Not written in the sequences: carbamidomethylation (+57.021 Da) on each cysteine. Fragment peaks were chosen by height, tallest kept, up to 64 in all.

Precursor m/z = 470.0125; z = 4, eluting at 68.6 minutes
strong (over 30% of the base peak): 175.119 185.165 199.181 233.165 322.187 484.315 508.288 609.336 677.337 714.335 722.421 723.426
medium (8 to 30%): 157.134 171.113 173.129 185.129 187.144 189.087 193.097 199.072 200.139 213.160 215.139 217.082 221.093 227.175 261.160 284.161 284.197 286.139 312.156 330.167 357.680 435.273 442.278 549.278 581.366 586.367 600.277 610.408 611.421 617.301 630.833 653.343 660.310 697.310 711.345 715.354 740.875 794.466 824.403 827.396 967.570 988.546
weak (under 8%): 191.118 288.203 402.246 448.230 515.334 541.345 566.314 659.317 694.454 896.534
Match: VAILGYGSQGHAHALNLR
Probability: 99%
Mods: none; Formula: C83H133N27O23; Monoisotopic mass: 1876.0068 Da; Precursor error: +7.5 ppm; Backbone bonds with an ion: 12 of 17; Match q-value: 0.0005; Neutral mass: 1876.021 Da; Order taken from the database: V1-A2, G5-Y6, G7-Q9, G10-H11
Marked peaks:
* 171.113 = b_2
* 175.119 = y_1
* 284.197 = b_3
* 288.203 = y_2
* 402.246 = y_3
* 515.334 = y_4
* 586.367 = y_5
* 630.833 = y_12(2+)
* 723.426 = y_6
* 740.875 = y_14(2+)
* 794.466 = y_7
* 988.546 = y_9

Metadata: enzyme=trypsin. Measurements were performed with Q Exactive as the instrument.